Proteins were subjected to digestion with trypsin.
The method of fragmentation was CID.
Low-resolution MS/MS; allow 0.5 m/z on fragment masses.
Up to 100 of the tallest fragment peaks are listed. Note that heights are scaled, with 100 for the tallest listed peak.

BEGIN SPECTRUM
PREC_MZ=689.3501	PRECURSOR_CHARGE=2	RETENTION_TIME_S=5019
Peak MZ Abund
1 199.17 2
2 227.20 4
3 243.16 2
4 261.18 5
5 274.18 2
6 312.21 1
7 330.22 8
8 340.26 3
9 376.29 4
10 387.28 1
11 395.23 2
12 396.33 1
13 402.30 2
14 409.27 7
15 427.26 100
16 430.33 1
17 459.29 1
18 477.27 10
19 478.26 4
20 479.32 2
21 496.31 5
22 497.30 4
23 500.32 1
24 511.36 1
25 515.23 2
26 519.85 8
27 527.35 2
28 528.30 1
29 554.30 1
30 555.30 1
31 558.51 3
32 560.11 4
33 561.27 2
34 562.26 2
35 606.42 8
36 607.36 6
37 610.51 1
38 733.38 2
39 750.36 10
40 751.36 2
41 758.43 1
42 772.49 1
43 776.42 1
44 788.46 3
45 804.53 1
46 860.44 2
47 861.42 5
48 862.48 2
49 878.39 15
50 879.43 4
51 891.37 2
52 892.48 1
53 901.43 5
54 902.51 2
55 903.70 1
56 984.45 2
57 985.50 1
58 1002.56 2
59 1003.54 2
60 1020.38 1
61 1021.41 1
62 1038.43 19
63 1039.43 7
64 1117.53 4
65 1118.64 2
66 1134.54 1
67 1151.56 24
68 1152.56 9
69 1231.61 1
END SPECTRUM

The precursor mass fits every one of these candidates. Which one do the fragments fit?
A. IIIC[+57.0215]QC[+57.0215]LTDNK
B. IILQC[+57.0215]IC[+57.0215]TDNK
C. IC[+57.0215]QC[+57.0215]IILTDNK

Answer: A

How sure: very likely, 90%
Peak labels: 1151.56 (y9+), 1038.43 (y8+), 878.39 (y7+), 750.36 (y6+), 477.27 (y4+), 1152.56 (y9+ isotope), 519.85 (y8++), 1039.43 (y8+ isotope), 861.42 (y7-NH3+), 261.18 (y2+), 901.43 (b7+), 478.26 (y4+ isotope), 376.29 (y3+), 879.43 (y7+ isotope), 1117.53 (b9+), 227.20 (b2+), 340.26 (b3+), 788.46 (b6+), 1002.56 (b8+), 751.36 (y6+ isotope), 862.48 (y7-NH3+ isotope), 1118.64 (b9+ isotope), 1003.54 (b8+ isotope), 902.51 (b7+ isotope)